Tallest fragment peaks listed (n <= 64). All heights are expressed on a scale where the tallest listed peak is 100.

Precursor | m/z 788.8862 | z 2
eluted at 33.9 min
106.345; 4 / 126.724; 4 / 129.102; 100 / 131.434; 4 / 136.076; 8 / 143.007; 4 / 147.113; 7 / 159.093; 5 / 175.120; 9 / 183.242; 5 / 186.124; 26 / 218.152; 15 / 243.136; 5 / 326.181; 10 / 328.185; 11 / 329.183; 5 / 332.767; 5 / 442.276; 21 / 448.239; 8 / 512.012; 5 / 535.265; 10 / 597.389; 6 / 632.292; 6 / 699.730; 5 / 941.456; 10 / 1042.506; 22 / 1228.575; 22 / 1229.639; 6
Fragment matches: 147.113 -> y1, 218.152 -> y2, 448.239 -> y4, 941.456 -> y8, 1042.506 -> y9, 1228.575 -> y10, 535.265 -> b4, 129.102 -> y1-H2O, 329.183 -> y3-H2O, 136.076 -> imm. Y, 159.093 -> imm. W
Potential peptides: {"YGKWTTTQYTEAK": "99%"}
PTMs: none | Monoisotopic mass: 1575.7569 Da | Precursor mass error: +0.6 ppm | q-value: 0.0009 | Source protein: Dimethylglycine dehydrogenase, mitochondrial (DMGDH, Q9UI17) | Protein positions: 432-444 | Organism: Homo sapiens | Precursor neutral mass: 1575.758 Da

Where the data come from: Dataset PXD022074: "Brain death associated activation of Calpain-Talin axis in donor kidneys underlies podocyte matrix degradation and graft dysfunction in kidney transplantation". Species: Homo sapiens. Experimental condition: run type: fraction series; material: kidney cortex biopsy, pooled; fraction: gel slice 08. The protease here was trypsin. Mass spectrometer: Q Exactive HF.